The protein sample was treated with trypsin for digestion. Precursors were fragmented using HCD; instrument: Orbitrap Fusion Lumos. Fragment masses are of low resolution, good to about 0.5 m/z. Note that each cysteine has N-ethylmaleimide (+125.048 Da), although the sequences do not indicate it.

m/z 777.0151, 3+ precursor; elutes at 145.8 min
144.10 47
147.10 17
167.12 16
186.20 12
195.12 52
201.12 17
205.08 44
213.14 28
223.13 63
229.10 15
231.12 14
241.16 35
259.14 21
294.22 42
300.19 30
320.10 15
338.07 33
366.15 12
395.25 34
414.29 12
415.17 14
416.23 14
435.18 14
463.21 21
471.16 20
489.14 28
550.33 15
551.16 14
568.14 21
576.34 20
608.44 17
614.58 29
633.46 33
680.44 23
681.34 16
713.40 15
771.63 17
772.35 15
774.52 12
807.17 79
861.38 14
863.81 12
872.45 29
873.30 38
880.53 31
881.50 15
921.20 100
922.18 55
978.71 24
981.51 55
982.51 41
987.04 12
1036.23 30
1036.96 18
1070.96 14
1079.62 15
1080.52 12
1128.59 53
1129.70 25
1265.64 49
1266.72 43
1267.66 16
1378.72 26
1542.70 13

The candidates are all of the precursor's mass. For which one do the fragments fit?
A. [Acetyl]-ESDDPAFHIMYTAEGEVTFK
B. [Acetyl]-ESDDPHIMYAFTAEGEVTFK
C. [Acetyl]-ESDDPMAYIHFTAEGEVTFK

[Acetyl]-ESDDPMAYIHFTAEGEVTFK, candidate C. b and y ions that find a matching peak: 14 for A, 15 for B and 19 for C.

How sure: 85%
Peak annotations: 144.10 [a1], 147.10 [y1], 231.12 [a2], 241.16 [b2-H2O], 259.14 [b2], 294.22 [y2], 395.25 [y3], 471.16 [b4-H2O], 489.14 [b4], 568.14 [b5-H2O], 614.58 [y16 3+], 633.46 [y11 2+], 680.44 [y6], 771.63 [y13 2+], 807.17 [y14 2+], 872.45 [y15 2+], 880.53 [y8], 881.50 [y8 isotope], 921.20 [y16 2+], 978.71 [y17 2+], 981.51 [y9], 982.51 [y9 isotope], 1036.23 [y18 2+], 1079.62 [y19 2+], 1128.59 [y10], 1129.70 [y10 isotope], 1265.64 [y11], 1266.72 [y11 isotope], 1378.72 [y12]